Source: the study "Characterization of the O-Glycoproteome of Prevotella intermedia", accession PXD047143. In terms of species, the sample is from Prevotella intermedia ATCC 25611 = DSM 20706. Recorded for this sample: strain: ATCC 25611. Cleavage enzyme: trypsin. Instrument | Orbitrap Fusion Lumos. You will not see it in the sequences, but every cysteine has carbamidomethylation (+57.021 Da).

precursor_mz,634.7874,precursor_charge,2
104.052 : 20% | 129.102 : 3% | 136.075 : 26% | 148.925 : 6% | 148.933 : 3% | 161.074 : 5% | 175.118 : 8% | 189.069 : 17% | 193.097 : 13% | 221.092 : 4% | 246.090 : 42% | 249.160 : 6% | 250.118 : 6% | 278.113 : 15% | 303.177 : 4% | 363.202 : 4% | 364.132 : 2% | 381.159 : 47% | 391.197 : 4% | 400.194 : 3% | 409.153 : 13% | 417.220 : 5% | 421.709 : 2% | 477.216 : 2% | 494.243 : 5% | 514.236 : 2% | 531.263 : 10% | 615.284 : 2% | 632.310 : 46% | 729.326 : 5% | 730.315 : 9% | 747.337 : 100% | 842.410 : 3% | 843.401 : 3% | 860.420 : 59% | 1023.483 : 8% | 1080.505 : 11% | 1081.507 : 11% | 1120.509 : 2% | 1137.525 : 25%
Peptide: MGGYIDTNNQR, 0.99
PTMs: none | Molecular formula: C51H81N17O19S | Calculated monoisotopic mass: 1267.5615 Da | Error: -1.0 ppm | Observed mass: 1267.560 Da | Residues whose order the peaks leave open: none
Fragment assignments: 175.12 -> y1, 303.18 -> y2, 417.22 -> y3, 531.26 -> y4, 632.31 -> y5, 747.34 -> y6, 860.42 -> y7, 1023.48 -> y8, 1080.51 -> y9, 1137.53 -> y10, 189.07 -> b2, 246.09 -> b3, 409.15 -> b4, 400.19 -> y3-NH3, 514.24 -> y4-NH3, 615.28 -> y5-NH3, 729.33 -> y6-H2O, 730.32 -> y6-NH3, 842.41 -> y7-H2O, 843.40 -> y7-NH3, 421.71 -> y7-H2O++, 1120.51 -> y10-NH3, 161.07 -> a2, 381.16 -> a4, 193.10 -> internal GY-CO, 221.09 -> internal GY, 278.11 -> internal GGY, 391.20 -> internal GGYI, 104.05 -> imm(M), 136.08 -> imm(Y), 1081.51 -> y9 iso1